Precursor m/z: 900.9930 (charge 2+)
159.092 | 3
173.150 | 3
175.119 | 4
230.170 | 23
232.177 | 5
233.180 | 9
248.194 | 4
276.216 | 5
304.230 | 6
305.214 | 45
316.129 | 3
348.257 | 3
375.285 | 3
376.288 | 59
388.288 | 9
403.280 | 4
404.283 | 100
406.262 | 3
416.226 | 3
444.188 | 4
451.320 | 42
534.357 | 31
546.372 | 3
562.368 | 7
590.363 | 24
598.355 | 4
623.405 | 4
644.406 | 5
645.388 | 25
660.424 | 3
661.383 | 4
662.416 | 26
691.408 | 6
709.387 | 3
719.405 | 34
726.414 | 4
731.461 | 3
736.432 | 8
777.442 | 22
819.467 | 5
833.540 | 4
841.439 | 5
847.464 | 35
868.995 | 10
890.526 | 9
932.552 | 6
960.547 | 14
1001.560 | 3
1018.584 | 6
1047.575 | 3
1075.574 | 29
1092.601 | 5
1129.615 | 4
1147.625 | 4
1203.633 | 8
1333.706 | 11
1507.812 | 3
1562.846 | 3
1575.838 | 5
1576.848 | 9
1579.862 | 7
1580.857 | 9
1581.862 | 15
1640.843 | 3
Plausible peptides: {"[TMTpro]-VWEQIDQM[Oxidation]K[TMTpro]": "almost certain, 99%"}
Modified residues: a TMTpro tag on the N-terminus, oxidation on M8 and a TMTpro tag on K9 | Formula: C68[13C]14H131N15[15N]4O23S | Precursor error: -1.3 ppm | Intensity explained: 73% | Backbone bonds with an ion: 8 of 8
Fragment ions: imm. W 159.092, tag ion 305.214, int. WE 316.129, a1 376.288, b1 404.283, int. WEQ 444.188, y1 451.320, y2-CH4SO 534.357, a2 562.368, b2 590.363, y2 598.355, y3-CH4SO 662.416, a3 691.408, y3-NH3 709.387, b3 719.405, y3 726.414, y4-CH4SO 777.442, a4 819.467, y4 841.439, b4 847.464, precursor-CH4SO 2+ 868.995, y5-CH4SO 890.526, a5 932.552, b5 960.547, y6-CH4SO 1018.584, a6 1047.575, b6 1075.574, y7-CH4SO 1147.625, b7 1203.633, y8-CH4SO 1333.706

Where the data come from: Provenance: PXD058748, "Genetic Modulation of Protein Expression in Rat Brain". Derived from Rattus norvegicus. Experimental condition: material: whole brain. The proteins were cleaved with trypsin. How were the spectra acquired? On Orbitrap Fusion, using HCD.